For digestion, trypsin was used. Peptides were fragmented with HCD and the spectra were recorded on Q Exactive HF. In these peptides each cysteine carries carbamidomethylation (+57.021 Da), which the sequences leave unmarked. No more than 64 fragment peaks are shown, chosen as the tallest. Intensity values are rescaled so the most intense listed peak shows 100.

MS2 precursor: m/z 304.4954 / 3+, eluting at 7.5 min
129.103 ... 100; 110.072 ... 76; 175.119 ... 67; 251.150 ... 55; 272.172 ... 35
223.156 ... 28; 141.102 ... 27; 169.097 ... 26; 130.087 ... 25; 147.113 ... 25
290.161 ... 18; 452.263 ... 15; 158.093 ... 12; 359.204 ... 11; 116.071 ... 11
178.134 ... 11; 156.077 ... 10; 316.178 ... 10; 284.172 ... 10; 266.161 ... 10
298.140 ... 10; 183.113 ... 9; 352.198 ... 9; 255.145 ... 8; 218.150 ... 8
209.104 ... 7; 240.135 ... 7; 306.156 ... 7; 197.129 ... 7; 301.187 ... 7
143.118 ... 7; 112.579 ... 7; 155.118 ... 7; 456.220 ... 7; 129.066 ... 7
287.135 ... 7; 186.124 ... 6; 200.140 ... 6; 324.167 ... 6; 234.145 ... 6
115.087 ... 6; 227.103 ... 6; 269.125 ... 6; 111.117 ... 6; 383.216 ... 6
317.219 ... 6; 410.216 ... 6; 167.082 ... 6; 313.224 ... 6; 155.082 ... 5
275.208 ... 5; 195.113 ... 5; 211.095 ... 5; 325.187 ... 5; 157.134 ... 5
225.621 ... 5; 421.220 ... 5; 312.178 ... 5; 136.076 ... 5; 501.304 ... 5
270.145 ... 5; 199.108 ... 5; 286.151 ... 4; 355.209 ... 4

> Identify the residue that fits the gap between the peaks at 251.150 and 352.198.
Observed 101.048, residue mass 101.048, matched to threonine (T).

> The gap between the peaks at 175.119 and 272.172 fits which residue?
Gap of 97.053 observed, consistent with residue mass 97.053 for proline (P).

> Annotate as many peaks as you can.
175.12 y1+ | 272.17 y2+ | 359.20 y3+ | 251.15 b2+ | 352.20 b3+ | 158.09 y1-NH3+ | 255.15 y2-NH3+ | 456.22 y4-NH3+ | 421.22 b4-H2O+ | 223.16 a2+ | 110.07 immonium H

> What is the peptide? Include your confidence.
- HLTSNSPR (near certain)

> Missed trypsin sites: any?
None.

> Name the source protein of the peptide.
Junction plakoglobin (Jup, Q02257), residues 360 to 367.

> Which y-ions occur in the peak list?
y1, y2 and y3.

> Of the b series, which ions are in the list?
b2 and b3.